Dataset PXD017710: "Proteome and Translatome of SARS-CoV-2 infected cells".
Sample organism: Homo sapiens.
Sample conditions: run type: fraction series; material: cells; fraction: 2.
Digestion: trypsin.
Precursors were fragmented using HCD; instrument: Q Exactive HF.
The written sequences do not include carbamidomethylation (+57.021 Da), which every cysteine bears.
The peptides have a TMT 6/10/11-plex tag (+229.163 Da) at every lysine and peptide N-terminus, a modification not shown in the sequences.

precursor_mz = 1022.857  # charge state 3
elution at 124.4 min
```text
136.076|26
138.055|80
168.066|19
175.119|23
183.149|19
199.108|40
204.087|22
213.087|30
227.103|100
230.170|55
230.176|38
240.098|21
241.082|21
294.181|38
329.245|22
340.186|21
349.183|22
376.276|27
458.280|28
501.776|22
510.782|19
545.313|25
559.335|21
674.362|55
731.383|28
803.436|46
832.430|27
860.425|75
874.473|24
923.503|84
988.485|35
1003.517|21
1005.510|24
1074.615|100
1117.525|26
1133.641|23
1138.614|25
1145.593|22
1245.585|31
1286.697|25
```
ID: LDSPPPSPITEASEAAEAAEAGNLAVSSR - good
PTMs: only the fixed ones
Molecular formula: C127[13C]4H213N34[15N]O49
Theoretical neutral mass: 3065.5356 Da
Backbone bonds with an ion: 10 of 28
Source protein: 182 kDa tankyrase-1-binding protein (TNKS1BP1, Q9C0C2)
Position in protein: 492-520
Taxon: Homo sapiens
Residues the ladder does not order: L1-D2, P4-S7, P8-I9, T10-E17, G22-V26
Explained peaks:
* 175.12 = y1
* 230.17 = cleaved tag
* 349.18 = y3
* 458.28 = b2
* 545.31 = b3
* 803.44 = y8
* 874.47 = y9
* 923.50 = b7
* 1003.52 = y10
* 1133.64 = b9
* 1145.59 = y12